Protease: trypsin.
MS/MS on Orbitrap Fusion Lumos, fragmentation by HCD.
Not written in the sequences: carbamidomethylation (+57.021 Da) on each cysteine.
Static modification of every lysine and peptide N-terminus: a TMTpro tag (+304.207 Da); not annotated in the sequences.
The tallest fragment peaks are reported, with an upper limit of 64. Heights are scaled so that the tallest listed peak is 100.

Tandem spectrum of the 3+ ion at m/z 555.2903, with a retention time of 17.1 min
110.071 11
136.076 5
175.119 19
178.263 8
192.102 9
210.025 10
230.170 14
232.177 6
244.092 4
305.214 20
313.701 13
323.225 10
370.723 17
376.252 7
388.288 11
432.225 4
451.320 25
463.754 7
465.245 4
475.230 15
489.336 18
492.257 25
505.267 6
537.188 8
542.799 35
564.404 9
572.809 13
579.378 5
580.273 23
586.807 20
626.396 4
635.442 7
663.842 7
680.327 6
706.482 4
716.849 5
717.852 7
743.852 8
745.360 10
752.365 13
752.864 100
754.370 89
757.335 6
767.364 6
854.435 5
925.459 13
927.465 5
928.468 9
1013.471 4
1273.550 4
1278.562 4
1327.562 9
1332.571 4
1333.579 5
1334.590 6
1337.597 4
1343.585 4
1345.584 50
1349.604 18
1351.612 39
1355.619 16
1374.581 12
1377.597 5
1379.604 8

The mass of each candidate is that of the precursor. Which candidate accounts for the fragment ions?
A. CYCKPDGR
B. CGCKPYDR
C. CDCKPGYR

C. Matching b and y ions: 3 for A, 3 for B and 7 for C.

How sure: very strong, 99%
Assigned peaks:
136.076,immonium Y
175.119,y1
305.214,intact tag
465.245,b1
475.230,y4-NH3
492.257,y4
542.799,y6++
580.273,b2
586.807,b4++
663.842,b6++